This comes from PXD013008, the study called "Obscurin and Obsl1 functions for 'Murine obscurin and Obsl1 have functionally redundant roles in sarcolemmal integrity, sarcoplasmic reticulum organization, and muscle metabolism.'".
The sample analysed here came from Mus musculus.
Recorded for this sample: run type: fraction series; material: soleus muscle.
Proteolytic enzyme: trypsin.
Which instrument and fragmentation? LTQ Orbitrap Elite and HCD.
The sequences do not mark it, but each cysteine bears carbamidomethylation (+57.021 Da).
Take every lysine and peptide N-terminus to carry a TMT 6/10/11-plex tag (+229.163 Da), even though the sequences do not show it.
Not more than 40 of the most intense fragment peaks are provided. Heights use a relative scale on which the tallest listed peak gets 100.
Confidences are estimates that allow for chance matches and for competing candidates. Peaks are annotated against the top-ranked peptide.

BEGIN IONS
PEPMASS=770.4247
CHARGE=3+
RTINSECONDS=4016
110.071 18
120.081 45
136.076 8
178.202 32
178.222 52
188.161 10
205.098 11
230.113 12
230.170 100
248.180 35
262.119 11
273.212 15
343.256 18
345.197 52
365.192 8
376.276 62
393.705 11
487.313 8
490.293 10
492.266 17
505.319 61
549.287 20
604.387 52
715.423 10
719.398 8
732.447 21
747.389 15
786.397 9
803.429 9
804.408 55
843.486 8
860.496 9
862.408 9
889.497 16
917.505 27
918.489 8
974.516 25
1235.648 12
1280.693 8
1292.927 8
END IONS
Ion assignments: 376.276 -> y1; 505.319 -> y2; 604.387 -> y3; 732.447 -> y4; 345.197 -> b1; 492.266 -> b2; 549.287 -> b3; 747.389 -> b5; 804.408 -> b6; 974.516 -> b8; 487.313 -> y2-18; 715.423 -> y4-17; 786.397 -> b6-18; 719.398 -> a5; 205.098 -> internal-FG; 230.113 -> internal-TQ; 262.119 -> internal-GFG; 120.081 -> imm F; 230.170 -> cleaved tag
Proposed peptides:
  N[Deamidated]FGPTGIGFGGLTQQVEK: near certain
Precursor error: +2.3 ppm | Explained intensity: 64% | Backbone bonds with an ion: 10 of 17 | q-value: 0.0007 | Protein: Cysteine and glycine-rich protein 3 (Csrp3, P50462) | Species: Mus musculus | Observed mass: 2308.252 Da